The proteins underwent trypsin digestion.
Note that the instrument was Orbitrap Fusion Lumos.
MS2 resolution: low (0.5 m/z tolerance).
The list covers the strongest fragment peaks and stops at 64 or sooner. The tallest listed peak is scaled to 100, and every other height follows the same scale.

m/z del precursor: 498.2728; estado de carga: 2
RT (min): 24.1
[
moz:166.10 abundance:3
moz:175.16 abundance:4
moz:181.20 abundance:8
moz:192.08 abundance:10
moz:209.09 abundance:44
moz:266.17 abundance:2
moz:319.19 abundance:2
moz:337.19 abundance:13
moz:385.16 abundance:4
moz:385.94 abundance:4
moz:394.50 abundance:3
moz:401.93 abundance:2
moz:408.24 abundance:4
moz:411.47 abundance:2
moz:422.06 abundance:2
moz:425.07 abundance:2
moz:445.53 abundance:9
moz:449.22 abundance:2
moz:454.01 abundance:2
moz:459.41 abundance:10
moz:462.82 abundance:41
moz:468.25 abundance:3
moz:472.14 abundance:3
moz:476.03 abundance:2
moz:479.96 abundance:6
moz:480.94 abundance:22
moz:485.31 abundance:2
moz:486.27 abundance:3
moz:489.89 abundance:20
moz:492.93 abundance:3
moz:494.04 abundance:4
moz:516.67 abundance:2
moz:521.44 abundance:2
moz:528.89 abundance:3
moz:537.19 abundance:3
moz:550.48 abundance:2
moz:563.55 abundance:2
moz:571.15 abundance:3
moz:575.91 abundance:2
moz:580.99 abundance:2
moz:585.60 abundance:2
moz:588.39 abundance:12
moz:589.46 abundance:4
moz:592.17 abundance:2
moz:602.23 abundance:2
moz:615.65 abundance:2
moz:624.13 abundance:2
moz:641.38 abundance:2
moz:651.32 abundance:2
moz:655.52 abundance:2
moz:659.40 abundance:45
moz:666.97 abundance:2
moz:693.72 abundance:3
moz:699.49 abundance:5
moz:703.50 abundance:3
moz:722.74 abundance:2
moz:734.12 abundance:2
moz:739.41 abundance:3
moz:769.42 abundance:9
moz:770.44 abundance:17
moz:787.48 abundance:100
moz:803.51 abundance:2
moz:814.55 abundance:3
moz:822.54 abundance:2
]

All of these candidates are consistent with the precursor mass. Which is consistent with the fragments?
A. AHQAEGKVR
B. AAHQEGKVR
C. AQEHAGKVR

A - AHQAEGKVR.

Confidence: almost certain, 99%
Ion assignments:
- y1, 175.16
- a2, 181.20
- b2-NH3, 192.08
- b2, 209.09
- b3-H2O, 319.19
- b3, 337.19
- b4, 408.24
- y4, 459.41
- y8²⁺, 462.82
- b5, 537.19
- y5, 588.39
- y5 isotope, 589.46
- y6-H2O, 641.38
- y6, 659.40
- y7-H2O, 769.42
- y7-NH3, 770.44
- y7, 787.48
- b8-H2O, 803.51